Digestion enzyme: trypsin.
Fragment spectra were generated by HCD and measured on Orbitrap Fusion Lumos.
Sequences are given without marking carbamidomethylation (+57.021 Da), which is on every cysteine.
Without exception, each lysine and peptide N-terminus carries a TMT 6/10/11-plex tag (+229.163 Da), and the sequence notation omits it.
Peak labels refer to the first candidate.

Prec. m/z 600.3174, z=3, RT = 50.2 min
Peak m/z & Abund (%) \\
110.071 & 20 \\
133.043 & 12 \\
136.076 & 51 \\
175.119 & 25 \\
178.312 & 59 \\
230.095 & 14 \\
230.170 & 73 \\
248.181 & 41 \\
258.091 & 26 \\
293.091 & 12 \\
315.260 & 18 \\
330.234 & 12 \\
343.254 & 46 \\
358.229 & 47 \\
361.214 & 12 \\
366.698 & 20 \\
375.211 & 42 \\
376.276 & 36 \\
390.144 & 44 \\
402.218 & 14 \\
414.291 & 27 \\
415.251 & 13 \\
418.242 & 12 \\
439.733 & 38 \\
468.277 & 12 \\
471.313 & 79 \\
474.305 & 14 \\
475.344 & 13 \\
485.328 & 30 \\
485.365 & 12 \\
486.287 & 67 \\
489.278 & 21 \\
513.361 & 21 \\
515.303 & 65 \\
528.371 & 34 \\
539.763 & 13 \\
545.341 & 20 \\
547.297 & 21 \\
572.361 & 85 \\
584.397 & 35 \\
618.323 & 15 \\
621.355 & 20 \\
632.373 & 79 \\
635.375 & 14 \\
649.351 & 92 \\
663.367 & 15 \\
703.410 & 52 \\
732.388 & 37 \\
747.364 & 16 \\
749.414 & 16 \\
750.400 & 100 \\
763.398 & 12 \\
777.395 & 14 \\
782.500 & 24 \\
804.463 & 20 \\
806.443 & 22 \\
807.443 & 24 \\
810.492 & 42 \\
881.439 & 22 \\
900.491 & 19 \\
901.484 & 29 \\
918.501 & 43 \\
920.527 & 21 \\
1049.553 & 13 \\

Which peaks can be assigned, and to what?
175.119 -> y1 | 474.305 -> y4 | 545.341 -> y5 | 632.373 -> y6 | 703.410 -> y7 | 804.463 -> y8 | 918.501 -> y9 | 358.229 -> b2 | 415.251 -> b3 | 486.287 -> b4 | 649.351 -> b5 | 750.400 -> b6 | 881.439 -> b7 | 900.491 -> y9-H2O | 468.277 -> b4-H2O | 732.388 -> b6-H2O | 330.234 -> a2 | 621.355 -> a5 | 136.076 -> imm. Y | 230.170 -> whole tag

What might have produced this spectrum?
AGGAYTMNTASAVTVR [0.99]

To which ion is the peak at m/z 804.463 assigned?
You are looking at y8 at m/z 804.463, which corresponds to the last 8 residues (TASAVTVR), charge 1+.

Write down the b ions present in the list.
b2, b3, b4, b5, b6 and b7.